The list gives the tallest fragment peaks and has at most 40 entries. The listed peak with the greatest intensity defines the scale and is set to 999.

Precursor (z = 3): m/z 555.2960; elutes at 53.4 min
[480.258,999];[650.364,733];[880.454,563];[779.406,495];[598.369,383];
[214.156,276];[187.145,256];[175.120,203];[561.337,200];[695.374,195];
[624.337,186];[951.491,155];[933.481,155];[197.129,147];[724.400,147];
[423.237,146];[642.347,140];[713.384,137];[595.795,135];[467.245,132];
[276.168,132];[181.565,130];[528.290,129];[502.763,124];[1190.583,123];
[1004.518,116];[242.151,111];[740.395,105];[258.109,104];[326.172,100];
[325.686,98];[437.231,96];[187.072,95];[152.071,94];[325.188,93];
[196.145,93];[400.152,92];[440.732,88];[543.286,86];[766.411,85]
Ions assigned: 480.258 -> y4; 650.364 -> y5; 880.454 -> y7; 779.406 -> y6; 214.156 -> a2; 175.120 -> y1; 695.374 -> b7-H2O; 624.337 -> b6-H2O; 951.491 -> y8; 933.481 -> y8-H2O; 423.237 -> y3; 642.347 -> b6; 713.384 -> b7; 595.795 -> y11-H2O^2+; 467.245 -> y8-H2O^2+; 276.168 -> y2; 502.763 -> y9-H2O^2+; 1190.583 -> y11-H2O; 1004.518 -> y9-H2O; 242.151 -> b2; 258.109 -> int. GEA; 326.172 -> b3-NH3; 325.686 -> y5^2+; 187.072 -> int. GE; 325.188 -> b3-H2O; 440.732 -> y7^2+; 766.411 -> b8-H2O
Proposed sequence: QITIGEAATEK(+42.01)GFTR - firm
Modified residues: acetylation on K11; Formula: C72H118N20O25; Calculated monoisotopic mass: 1662.8577 Da; Precursor mass error: +5.1 ppm; Matched intensity: 75%; Cleavages seen: 10 of 14; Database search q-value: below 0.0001; Protein: C-1-tetrahydrofolate synthase, mitochondrial (MIS1, P09440); Taxon: Saccharomyces cerevisiae

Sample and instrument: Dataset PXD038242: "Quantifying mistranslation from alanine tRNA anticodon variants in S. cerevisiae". This one is from Saccharomyces cerevisiae. Experimental condition: material: cells; medium: medium lacking leucine and uracil. Proteins were cut into peptides with trypsin. For these measurements the instrument was Orbitrap Eclipse and fragmentation was done by HCD.